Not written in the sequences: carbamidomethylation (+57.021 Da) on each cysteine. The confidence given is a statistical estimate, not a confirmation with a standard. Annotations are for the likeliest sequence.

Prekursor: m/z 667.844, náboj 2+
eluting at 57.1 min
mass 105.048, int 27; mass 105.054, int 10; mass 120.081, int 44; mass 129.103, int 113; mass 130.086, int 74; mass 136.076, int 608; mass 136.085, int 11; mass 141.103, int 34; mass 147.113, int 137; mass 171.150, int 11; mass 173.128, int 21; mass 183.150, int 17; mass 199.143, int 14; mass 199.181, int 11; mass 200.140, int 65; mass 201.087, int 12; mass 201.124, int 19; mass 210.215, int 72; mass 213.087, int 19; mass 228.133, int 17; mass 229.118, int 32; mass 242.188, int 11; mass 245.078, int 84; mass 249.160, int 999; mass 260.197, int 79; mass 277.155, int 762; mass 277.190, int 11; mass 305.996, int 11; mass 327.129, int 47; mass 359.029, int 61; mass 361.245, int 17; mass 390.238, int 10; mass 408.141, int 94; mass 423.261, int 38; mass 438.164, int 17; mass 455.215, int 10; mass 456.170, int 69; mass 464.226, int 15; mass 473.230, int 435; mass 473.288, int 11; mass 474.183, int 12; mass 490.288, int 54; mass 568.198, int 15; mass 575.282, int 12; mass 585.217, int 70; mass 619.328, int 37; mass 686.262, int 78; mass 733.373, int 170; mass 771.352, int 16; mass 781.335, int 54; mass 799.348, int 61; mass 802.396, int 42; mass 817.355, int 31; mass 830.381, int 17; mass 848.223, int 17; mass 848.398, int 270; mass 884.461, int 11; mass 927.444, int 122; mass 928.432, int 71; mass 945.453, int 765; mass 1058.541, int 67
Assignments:
y1+ +K 147.113
y2+ +I 260.197
y3+ +T 361.245
y4+ +E 490.288
y5+ +E 619.328
y6+ +N 733.373
y7+ +D 848.398
y8+ +P 945.453
y8++ 473.230
y9+ +L 1058.541
b2+ +YL 277.155
b3+ +L 390.238
y1-H2O+ 129.103
y1-NH3+ 130.086
y2-H2O+ 242.188
y8-H2O+ 927.444
y8-NH3+ 928.432
y8-H2O++ 464.226
a2+ 249.160
internal-PD 213.087
internal-PDN 327.129
internal-PDNE 456.170
internal-NEET 474.183
internal-PDNEE 585.217
internal-PDNEET 686.262
Imm-Y 136.076
Assignment: YLLPDNEETIK (99%)
Elemental formula: C60H95N13O21
Bond coverage: 9 of 10
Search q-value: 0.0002
Organism: Clostridioides difficile
Measured neutral mass: 1333.673 Da

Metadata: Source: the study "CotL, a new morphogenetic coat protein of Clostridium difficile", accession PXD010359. Source species: Clostridioides difficile 630. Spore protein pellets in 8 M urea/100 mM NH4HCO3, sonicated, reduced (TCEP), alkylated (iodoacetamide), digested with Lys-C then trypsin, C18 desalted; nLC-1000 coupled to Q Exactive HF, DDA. The sample: strain: 630; material: spores; extract: total spore proteins, urea 8 M. Protease for the digest: trypsin. Instrument = Q Exactive HF; fragmentation = HCD.